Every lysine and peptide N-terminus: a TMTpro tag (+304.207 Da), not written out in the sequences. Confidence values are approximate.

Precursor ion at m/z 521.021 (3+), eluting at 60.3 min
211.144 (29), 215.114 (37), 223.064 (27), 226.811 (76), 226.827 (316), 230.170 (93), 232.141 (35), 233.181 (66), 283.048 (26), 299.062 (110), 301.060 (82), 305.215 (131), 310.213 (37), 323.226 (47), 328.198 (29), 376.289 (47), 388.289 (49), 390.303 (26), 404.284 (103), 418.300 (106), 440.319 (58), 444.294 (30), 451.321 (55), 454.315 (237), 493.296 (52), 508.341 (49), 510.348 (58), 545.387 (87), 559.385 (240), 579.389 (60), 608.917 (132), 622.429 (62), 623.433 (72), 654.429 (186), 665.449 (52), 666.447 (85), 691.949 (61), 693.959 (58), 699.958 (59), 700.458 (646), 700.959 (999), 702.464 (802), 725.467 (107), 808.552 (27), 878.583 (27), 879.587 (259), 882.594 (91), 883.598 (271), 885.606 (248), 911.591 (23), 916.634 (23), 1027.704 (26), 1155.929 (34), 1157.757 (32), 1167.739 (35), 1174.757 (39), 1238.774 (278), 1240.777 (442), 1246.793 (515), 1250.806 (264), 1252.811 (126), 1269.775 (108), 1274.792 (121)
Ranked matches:
1) VKAPIVIGR (prob. 0.99)
Modified residues: only the fixed ones
Elemental formula: C60[13C]14H131N15[15N]4O16
Monoisotopic mass: 1560.0372 Da
Share of listed intensity explained: 16%
Bonds covered: 6 of 8
Neutral mass: 1560.041 Da
Order not shown by the fragments: P4-I5, G8-R9
Peak labels: y2 (232.14); y4 (444.29); y6 (654.43); y7 (725.47); y8 (1157.76); y8++ (579.39); b1 (404.28); b3++ (454.32); b5++ (559.39); b6++ (608.92); y2-NH3 (215.11); y3-NH3 (328.20); a1 (376.29); whole tag (305.22)

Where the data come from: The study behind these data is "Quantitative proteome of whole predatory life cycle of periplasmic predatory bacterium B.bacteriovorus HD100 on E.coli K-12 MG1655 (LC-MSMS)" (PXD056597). Taxon: Bdellovibrio bacteriovorus HD100. The proteins had been digested by trypsin. The instrument was Orbitrap Fusion Lumos.